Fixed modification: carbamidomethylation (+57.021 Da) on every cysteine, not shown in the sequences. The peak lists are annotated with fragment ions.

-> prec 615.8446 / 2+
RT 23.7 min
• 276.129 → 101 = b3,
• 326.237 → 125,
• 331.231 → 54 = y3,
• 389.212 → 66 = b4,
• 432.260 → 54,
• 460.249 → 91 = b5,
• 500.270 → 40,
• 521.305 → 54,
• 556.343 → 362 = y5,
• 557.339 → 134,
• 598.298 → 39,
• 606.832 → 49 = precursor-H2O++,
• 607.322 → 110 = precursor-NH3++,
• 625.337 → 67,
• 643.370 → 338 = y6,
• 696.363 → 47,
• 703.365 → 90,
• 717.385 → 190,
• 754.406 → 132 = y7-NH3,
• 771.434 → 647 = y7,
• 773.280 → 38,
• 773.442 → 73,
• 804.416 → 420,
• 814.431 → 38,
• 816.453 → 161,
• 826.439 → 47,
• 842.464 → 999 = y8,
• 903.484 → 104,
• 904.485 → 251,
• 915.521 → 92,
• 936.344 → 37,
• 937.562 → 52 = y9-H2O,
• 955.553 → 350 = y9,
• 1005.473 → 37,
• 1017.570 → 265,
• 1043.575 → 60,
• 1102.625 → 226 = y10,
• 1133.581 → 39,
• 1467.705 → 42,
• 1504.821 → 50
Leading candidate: GAFLAQSPQLAK, 99%
Molecular formula: C56H91N15O16 | Calculated mass: 1229.6768 Da | Share of listed intensity explained: 58% | Cleavages seen: 7 of 11 | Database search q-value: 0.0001 | Protein: Aspartate--tRNA ligase, cytoplasmic (PDIGIT_LOCUS4594, A0A9W4XK82) | Protein's organism: Periconia digitata | Neutral mass: 1229.675 Da | Order not fixed by the main ion series: G1-A2, P8-Q9, L10-K12

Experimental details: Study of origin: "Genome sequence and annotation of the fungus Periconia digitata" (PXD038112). The sample was taken from Periconia digitata. Sample conditions: strain: Y3 (CNCM I-4278); material: mycelium. Protease used: trypsin. Instrument used: timsTOF Pro.